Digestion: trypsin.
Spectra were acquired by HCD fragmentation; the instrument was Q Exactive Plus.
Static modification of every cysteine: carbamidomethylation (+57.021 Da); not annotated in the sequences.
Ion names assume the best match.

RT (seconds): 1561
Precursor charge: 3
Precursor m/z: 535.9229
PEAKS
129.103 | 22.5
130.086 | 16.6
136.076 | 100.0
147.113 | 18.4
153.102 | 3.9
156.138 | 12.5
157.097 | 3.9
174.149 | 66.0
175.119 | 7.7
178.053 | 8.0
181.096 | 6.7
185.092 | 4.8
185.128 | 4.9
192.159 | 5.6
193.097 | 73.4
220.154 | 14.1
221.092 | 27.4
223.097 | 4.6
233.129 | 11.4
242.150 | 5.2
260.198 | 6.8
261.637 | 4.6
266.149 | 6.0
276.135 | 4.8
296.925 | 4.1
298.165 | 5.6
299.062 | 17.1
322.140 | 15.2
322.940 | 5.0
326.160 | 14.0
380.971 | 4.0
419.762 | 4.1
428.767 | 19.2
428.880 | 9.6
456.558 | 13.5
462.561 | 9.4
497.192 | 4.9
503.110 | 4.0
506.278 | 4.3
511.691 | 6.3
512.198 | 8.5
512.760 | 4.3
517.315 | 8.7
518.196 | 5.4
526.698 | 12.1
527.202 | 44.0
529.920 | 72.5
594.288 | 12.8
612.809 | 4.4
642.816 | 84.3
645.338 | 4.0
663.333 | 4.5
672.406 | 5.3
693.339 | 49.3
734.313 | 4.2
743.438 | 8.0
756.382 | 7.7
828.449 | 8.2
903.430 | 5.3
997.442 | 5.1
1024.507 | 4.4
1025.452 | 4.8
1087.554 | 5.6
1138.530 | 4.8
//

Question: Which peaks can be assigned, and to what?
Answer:
y1 +K 147.11
y2 +L 260.20
y8 1024.51
y8++ 512.76
y9++ +Y 594.29
y10++ +P 642.82
y10+++ 428.88
y11++ +T 693.34
y11+++ 462.56
b2 +GY 221.09
b3 +T 322.14
y1-H2O 129.10
y1-NH3 130.09
a2 193.10
precursor-H2O+++ 529.92
int(PYSDRD) 734.31
Y immonium 136.08

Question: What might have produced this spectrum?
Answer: GYTPYSDRDQYLK
Probability: 0.99